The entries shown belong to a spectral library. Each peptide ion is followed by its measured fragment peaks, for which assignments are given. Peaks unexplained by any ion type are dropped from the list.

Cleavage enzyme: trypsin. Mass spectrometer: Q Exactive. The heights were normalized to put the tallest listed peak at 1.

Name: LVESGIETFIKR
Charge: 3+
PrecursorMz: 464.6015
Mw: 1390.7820
m_z: [102.056, 175.119, 185.166, 213.161, 274.104, 303.215, 482.287, 525.804, 563.370, 590.326, 664.415, 793.458, 963.567, 1050.597]
ab: [0.11, 0.22, 1.00, 0.26, 0.13, 0.12, 0.16, 0.26, 0.17, 0.16, 0.39, 0.62, 0.16, 0.14]
label: ["imm E", "y1", "a2", "b2", "ESG internal", "y2", "y8^2+", "y9^2+", "y4", "y10^2+", "y5", "y6", "y8", "y9"]
ID confidence: near certain, 99%

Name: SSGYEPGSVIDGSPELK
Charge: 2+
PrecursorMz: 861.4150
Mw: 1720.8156
m_z: [136.076, 155.082, 175.072, 193.098, 214.083, 221.093, 232.094, 242.114, 260.199, 293.114, 341.184, 350.136, 367.163, 395.157, 454.271, 486.295, 496.206, 506.192, 524.201, 569.292, 573.332, 599.822, 630.348, 745.376, 858.461, 957.531, 1044.560, 1101.587, 1180.634, 1198.637, 1309.670, 1327.683]
ab: [0.30, 0.03, 0.05, 0.14, 0.12, 0.12, 0.12, 0.03, 0.07, 0.08, 0.06, 0.07, 0.30, 0.12, 0.04, 0.20, 0.09, 0.08, 0.11, 0.06, 0.04, 0.26, 0.23, 0.21, 0.20, 0.08, 0.06, 0.09, 0.08, 1.00, 0.05, 0.07]
label: ["imm Y", "PG internal", "b2", "GY-28 internal", "b3-18", "GY internal", "b3", "PGS internal", "y2", "YE internal", "PGSV internal", "GYE internal", "a4", "b4", "PGSVI internal", "y4", "a5", "b5-18", "b5", "PGSVID internal", "y5", "y12^2+", "y6", "y7", "y8", "y9", "y10", "y11", "y12-18", "y12", "y13-18", "y13"]
ID confidence: near certain, 99%

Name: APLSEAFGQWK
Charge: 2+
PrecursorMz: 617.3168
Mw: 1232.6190
m_z: [86.097, 120.081, 129.103, 141.103, 147.114, 169.098, 333.194, 518.276, 581.802, 665.341, 736.379, 865.418, 952.460, 1065.544]
ab: [1.00, 0.55, 0.24, 0.46, 0.17, 0.60, 0.09, 0.09, 0.23, 0.18, 0.33, 0.18, 0.93, 0.29]
label: ["imm L/I", "imm F", "y1-18", "a2", "y1", "b2", "y2", "y4", "y10^2+", "y5", "y6", "y7", "y8", "y9"]
ID confidence: near certain, 99%

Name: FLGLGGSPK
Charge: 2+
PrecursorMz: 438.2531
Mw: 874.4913
m_z: [70.066, 84.082, 86.097, 120.082, 129.103, 130.087, 147.113, 226.156, 233.166, 244.167, 261.161, 318.183, 331.198, 445.243, 558.328, 597.340, 615.349, 728.432]
ab: [0.09, 0.15, 0.70, 1.00, 0.16, 0.03, 0.07, 0.06, 0.76, 0.34, 0.14, 0.09, 0.03, 0.16, 0.05, 0.08, 0.65, 0.09]
label: ["imm P", "imm K-17", "imm L/I", "imm F", "y1-18", "y1-17", "y1", "y2-18", "a2", "y2", "b2", "b3", "y3", "y5", "y6", "y7-18", "y7", "y8"]
ID confidence: near certain, 98%